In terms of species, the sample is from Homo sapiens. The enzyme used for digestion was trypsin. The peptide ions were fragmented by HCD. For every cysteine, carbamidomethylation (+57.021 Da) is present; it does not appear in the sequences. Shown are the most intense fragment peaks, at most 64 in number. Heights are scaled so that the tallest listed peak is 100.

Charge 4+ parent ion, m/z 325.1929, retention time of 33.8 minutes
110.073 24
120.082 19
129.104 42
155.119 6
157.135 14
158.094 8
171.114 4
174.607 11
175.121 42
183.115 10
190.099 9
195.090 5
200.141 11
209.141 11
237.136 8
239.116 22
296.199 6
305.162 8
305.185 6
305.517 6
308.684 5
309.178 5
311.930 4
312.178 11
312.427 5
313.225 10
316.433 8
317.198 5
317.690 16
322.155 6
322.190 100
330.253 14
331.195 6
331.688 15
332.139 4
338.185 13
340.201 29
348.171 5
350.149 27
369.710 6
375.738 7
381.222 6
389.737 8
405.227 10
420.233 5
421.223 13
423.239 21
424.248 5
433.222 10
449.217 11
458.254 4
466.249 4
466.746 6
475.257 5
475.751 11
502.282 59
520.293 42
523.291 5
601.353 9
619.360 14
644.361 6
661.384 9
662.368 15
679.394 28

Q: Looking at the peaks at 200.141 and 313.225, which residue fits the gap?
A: The two peaks differ by 113.084; this matches leucine or isoleucine (L/I), residue mass 113.084.

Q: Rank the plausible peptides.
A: KALQTHVPTFR
Assignment confidence: confident, 99%

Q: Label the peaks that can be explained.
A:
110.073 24 imm. H
120.082 19 imm. F
129.104 42 unassigned
155.119 6 unassigned
157.135 14 unassigned
158.094 8 y1-NH3
171.114 4 unassigned
174.607 11 unassigned
175.121 42 y1
183.115 10 b2-NH3
190.099 9 unassigned
195.090 5 unassigned
200.141 11 b2
209.141 11 int. HV-CO
237.136 8 int. HV
239.116 22 int. TH
296.199 6 b3-NH3
305.162 8 y2-NH3
305.185 6 unassigned
305.517 6 unassigned
308.684 5 unassigned
309.178 5 unassigned
311.930 4 unassigned
312.178 11 unassigned
312.427 5 unassigned
313.225 10 b3
316.433 8 unassigned
317.198 5 unassigned
317.690 16 unassigned
322.155 6 unassigned
322.190 100 y2
330.253 14 unassigned
331.195 6 b6-H2O^2
331.688 15 b6-NH3^2
332.139 4 unassigned
338.185 13 int. THV
340.201 29 b6^2
348.171 5 unassigned
350.149 27 unassigned
369.710 6 y6-H2O^2
375.738 7 unassigned
381.222 6 b7-NH3^2
389.737 8 b7^2
405.227 10 y3-H2O
420.233 5 y7-H2O^2
421.223 13 unassigned
423.239 21 y3
424.248 5 unassigned
433.222 10 unassigned
449.217 11 unassigned
458.254 4 unassigned
466.249 4 unassigned
466.746 6 unassigned
475.257 5 unassigned
475.751 11 unassigned
502.282 59 y4-H2O
520.293 42 y4
523.291 5 unassigned
601.353 9 y5-H2O
619.360 14 y5
644.361 6 unassigned
661.384 9 b6-H2O
662.368 15 b6-NH3
679.394 28 b6